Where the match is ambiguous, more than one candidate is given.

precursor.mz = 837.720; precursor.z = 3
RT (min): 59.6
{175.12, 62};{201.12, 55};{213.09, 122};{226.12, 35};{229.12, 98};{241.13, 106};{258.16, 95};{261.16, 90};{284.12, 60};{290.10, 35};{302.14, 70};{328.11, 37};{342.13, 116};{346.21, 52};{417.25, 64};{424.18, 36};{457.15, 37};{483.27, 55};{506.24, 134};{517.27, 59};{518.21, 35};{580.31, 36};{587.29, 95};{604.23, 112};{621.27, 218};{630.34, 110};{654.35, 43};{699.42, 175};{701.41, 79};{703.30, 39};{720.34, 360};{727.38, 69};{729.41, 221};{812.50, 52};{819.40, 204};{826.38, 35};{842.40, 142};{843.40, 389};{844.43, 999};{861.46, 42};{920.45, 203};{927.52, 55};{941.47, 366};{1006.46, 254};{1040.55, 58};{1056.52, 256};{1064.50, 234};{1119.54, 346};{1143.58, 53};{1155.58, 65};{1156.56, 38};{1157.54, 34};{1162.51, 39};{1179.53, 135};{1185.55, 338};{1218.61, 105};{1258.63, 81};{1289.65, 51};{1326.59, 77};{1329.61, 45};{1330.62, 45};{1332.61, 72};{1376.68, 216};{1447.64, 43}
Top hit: TRPGAFVDPDEFDGSTVVDNMNK [99%]
Modifications: none | Theoretical neutral mass: 2510.1384 Da | Matched intensity: 63% | Bonds covered: 16 of 22 | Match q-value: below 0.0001 | Source protein: NEDD8-activating enzyme E1 catalytic subunit (SMACR_05822, A0A8S8ZHT9) | Location: 23-45 | Taxon: Sordaria macrospora
Marked peaks:
ion	m/z
int TV	201.12
int DP	213.09
int PGA	226.12
b2-NH3	241.13
b2	258.16
y2	261.16
y5-H2O 2+	302.14
int DPD	328.11
int PDE	342.13
int DPDE	457.15
b5	483.27
y4	506.24
int PDEFD	604.23
y5	621.27
b6	630.34
a7	701.41
y6-NH3	703.30
y6	720.34
b7	729.41
y7	819.40
b8	844.43
y8	920.45
b9	941.47
b10	1056.52
y10	1064.50
y11-NH3	1162.51
y11	1179.53
b11	1185.55
y12	1326.59
b12	1332.61
b13	1447.64

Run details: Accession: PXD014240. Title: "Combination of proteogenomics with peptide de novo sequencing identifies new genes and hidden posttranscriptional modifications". The sample was sourced from Sordaria macrospora. Sample conditions: strain: R19027 (wild type); genotype: wild type; genome: PRJNA391581; material: mycelium; time: 7 days; medium: BMM liquid medium; method: trypsin digestion, pH 8. enzyme=trypsin.